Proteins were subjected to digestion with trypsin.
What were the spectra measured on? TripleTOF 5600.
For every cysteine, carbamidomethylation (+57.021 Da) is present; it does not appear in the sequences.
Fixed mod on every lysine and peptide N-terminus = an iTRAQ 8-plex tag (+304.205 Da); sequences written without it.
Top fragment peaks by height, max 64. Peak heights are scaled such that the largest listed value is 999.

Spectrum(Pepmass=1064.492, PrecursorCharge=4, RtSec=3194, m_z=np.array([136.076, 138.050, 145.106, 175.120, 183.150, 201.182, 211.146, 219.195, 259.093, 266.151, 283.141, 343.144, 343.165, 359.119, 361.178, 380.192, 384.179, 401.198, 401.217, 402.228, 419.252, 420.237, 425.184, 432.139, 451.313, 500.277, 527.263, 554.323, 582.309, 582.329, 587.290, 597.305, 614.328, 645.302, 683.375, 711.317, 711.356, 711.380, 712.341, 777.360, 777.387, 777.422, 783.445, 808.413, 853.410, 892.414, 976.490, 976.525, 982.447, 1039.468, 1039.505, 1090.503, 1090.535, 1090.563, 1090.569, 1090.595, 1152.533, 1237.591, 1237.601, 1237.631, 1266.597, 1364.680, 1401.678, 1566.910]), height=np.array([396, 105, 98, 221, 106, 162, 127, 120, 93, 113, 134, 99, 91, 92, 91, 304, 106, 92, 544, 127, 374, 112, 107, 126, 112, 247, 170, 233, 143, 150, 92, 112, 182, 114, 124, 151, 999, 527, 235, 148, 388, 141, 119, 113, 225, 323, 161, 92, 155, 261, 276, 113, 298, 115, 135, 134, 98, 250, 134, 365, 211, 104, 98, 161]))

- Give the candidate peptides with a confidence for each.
  NYEPPANFYYEVNDDSPIVQDDVNLFDYNVPER (high)

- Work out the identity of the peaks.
  136.08 imm(Y), 175.12 y(1), 183.15 internal-PI-CO, 211.15 internal-PI, 266.15 internal-PPA, 283.14 internal-PAN, 359.12 internal-QDD, 380.19 y(6)-H2O++, 384.18 y(3)-NH3, 401.22 y(3), 419.25 b(1), 425.18 internal-NFY, 500.28 y(4), 527.26 internal-PPANF, 554.32 a(2), 582.31 b(2), 597.31 y(5)-NH3, 614.33 y(5), 683.38 a(3), 711.36 b(3), 777.39 y(6), 808.41 b(4), 853.41 y(14)-H2O++, 892.41 y(7), 976.49 b(6), 1039.47 y(8), 1090.54 b(7), 1152.53 y(9), 1237.60 b(8), 1266.60 y(10)

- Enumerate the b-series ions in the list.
  b1, b2, b3, b4, b6, b7 and b8.

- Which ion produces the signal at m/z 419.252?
  The signal at m/z 419.252 is annotated b(1): the first residue (N), charge 1+.

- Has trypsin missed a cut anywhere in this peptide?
  No.